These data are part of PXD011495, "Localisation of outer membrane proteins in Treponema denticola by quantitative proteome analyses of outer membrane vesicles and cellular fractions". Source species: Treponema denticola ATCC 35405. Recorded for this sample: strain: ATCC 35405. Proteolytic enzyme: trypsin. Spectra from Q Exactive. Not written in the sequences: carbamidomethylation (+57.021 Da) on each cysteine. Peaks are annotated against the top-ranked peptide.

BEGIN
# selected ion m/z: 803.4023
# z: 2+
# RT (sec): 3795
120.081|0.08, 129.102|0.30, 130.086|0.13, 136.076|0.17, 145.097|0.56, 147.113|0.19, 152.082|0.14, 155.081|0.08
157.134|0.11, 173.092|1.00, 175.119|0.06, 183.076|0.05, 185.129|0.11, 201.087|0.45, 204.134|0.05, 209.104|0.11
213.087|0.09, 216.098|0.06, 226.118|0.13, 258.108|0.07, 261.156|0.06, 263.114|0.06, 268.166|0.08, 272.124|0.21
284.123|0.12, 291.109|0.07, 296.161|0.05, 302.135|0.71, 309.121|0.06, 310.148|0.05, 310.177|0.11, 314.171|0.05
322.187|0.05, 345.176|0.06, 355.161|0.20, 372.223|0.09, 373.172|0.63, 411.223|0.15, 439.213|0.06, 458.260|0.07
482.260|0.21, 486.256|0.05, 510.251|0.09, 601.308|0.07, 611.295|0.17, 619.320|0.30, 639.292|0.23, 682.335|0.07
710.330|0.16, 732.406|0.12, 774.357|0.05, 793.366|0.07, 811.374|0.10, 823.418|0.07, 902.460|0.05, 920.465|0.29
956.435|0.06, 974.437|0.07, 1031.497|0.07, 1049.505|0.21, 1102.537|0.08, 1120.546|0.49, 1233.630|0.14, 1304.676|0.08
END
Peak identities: y1 (147.113), y2 (310.177), y3 (411.223), y4 (482.260), y5 (619.320), y6 (732.406), y8 (920.465), y9 (1049.505), y10 (1120.546), y11 (1233.630), y12 (1304.676), b2 (173.092), b3 (302.135), b4 (373.172), b5 (486.256), y1-H2O (129.102), y1-NH3 (130.086), y5-H2O (601.308), y8-H2O (902.460), y9-H2O (1031.497), y10-H2O (1102.537), b2-H2O (155.081), b3-H2O (284.123), b4-H2O (355.161), a2 (145.097), a4 (345.176), a5 (458.260), int. AI-CO (157.134), int. AE-H2O (183.076), int. AI (185.129), int. AE (201.087), int. HA (209.104), int. AEG (258.108), int. AEA (272.124), int. EAI-H2O (296.161), int. HAT (310.148), int. EAI (314.171), int. LHA (322.187), int. GMLH (439.213), imm Y (136.076)
Ranked matches:
1) TAEAIAEGMLHATYK | 99%
Formula: C70H112N18O23S
Calculated monoisotopic mass: 1604.7868 Da
Error: +2.0 ppm
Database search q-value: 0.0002
Residues whose order the peaks leave open: T1-A2, G8-M9